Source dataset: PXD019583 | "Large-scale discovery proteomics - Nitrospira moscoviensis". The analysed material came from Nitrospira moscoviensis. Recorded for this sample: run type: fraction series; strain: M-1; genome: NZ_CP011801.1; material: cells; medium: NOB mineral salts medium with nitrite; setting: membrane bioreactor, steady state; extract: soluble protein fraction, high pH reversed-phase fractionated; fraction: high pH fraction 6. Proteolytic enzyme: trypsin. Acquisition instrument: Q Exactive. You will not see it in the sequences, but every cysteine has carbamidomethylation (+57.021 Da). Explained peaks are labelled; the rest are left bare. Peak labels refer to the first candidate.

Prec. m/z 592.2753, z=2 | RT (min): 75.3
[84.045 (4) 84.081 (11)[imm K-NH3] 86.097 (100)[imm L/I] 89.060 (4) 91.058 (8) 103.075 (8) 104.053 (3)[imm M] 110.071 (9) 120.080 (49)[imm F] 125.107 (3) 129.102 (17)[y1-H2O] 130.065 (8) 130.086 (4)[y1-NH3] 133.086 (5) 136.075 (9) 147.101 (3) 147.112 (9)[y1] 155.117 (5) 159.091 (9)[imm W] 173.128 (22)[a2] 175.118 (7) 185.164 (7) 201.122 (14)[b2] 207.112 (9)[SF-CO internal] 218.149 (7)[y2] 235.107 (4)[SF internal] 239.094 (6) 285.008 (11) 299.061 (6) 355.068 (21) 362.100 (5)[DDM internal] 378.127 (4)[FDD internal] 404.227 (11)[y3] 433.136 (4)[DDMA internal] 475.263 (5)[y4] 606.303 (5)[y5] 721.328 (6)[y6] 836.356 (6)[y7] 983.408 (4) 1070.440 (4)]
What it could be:
* LSFDDMAWAK | secure, 99%
Precursor mass error: -1.6 ppm
Matched intensity: 70%
Protein: Penicillin-binding protein 1A (mrcA, A0A0K2GID9)
Order taken from the database: L1-S2